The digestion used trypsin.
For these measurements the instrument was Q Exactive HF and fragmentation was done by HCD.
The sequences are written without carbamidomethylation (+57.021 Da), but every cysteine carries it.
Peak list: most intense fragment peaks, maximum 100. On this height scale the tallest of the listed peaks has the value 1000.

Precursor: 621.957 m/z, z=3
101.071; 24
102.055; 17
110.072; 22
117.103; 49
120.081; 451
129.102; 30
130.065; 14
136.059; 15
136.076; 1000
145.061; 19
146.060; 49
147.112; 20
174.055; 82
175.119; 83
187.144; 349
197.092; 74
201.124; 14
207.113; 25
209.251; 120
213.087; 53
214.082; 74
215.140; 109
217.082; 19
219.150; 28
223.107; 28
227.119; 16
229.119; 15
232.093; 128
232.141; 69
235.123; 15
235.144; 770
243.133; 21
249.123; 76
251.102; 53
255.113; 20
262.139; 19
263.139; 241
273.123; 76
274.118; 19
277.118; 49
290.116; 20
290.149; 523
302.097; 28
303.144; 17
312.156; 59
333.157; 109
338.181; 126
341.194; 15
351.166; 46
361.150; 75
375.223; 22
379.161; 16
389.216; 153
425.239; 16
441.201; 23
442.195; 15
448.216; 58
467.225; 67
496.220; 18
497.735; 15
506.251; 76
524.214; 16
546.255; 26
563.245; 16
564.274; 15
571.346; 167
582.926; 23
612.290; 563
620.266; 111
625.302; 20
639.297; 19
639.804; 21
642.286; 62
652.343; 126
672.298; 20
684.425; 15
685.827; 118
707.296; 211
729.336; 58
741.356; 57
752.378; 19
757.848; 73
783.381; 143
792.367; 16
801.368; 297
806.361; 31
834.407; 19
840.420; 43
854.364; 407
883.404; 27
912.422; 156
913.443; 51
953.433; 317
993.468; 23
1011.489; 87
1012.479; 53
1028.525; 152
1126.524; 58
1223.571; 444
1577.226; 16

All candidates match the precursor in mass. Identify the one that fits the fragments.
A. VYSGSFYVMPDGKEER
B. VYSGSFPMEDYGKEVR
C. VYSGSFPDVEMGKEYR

Result: C, VYSGSFPDVEMGKEYR. Matches (b and y ions) = 8 for A, 9 for B and 16 for C.

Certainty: very strong, 99%
Assignments: 175.12 y1+ | 338.18 y2+ | 467.23 y3+ | 652.34 y5+ | 783.38 y6+ | 912.42 y7+ | 1011.49 y8+ | 506.25 y8++ | 1126.52 y9+ | 1223.57 y10+ | 612.29 y10++ | 685.83 y11++ | 729.34 y12++ | 757.85 y13++ | 801.37 y14++ | 263.14 b2+ | 497.74 y8-NH3++ | 792.37 y14-H2O++ | 235.14 a2+ | 145.06 internal SG | 201.12 internal VE-CO | 213.09 internal PD | 214.08 internal SGS-H2O | 223.11 internal YS-CO | 229.12 internal VE | 232.09 internal SGS | 251.10 internal YS | 312.16 internal PDV | 379.16 internal SGSF | 441.20 internal PDVE | 102.06 E immonium | 120.08 F immonium | 136.08 Y immonium